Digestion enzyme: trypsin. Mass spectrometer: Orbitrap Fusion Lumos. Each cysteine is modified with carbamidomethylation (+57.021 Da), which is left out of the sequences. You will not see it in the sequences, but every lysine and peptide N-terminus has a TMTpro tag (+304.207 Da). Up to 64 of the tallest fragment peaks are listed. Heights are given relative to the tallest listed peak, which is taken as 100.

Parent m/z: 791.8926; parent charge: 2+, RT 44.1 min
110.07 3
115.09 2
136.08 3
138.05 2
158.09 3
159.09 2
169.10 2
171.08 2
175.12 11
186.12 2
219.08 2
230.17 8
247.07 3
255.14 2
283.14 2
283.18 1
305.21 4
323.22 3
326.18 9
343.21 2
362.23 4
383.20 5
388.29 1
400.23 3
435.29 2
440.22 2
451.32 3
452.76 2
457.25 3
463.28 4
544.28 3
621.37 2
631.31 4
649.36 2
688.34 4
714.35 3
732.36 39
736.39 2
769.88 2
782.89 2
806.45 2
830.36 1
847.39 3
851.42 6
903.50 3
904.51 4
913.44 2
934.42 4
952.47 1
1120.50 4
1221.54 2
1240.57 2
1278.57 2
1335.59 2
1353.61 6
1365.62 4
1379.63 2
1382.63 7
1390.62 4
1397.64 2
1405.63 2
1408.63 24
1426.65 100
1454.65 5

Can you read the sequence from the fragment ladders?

For precursor m/z 791.8926 and charge 2+: neutral mass 1581.771 Da.

y series, read from the C-terminus, beginning at water plus a proton (19.018):
y1 175.12: +156.10 = R
y3 343.21: +168.09 = possibly A + P
y4 400.23: +57.02 = G
y5 457.25: +57.02 = G
y6 544.28: +87.03 = S
y7 631.31: +87.03 = S
y8 732.36: +101.05 = T
y9 847.39: +115.03 = D
y10 934.42: +87.03 = S
y11 1120.50: +186.08 = W
y12 1221.54: +101.04 = T
MH+ minus the last y ion: 361.24 = G with the terminal +304.21

The b-ion series, read from the N-terminus, with a start of 1.007 (one proton):
b1 362.23: +361.22 = G with the terminal +304.21
b2 463.28: +101.05 = T
b3 649.36: +186.08 = W
b4 736.39: +87.03 = S
b5 851.42: +115.03 = D
b6 952.47: +101.05 = T
b? 1240.57: +288.10 = possibly C(+57.02) + Q
Whole peptide (MH+, less water) minus the last b ion: 324.20 = an unassigned stretch

So far the sequence reads GTWSDTSSGG(168.09 Da)R, with masses in place of the unread parts.

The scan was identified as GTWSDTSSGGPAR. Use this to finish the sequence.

168.09 Da is PA, whose residues add up to 168.090.
The peptide's calculated mass is 1581.771 Da.

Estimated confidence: confident
Peak assignments:
175.12 y1
343.21 y3
400.23 y4
457.25 y5
544.28 y6
631.31 y7
732.36 y8
847.39 y9
934.42 y10
1120.50 y11
1221.54 y12
362.23 b1
463.28 b2
649.36 b3
736.39 b4
851.42 b5
952.47 b6
1240.57 b10
158.09 y1-NH3
326.18 y3-NH3
383.20 y4-NH3
440.22 y5-NH3
714.35 y8-H2O
830.36 y9-NH3
435.29 a2
621.37 a3
782.89 parent-H2O^2
283.14 internal-GGPA
159.09 imm. W
305.21 tag ion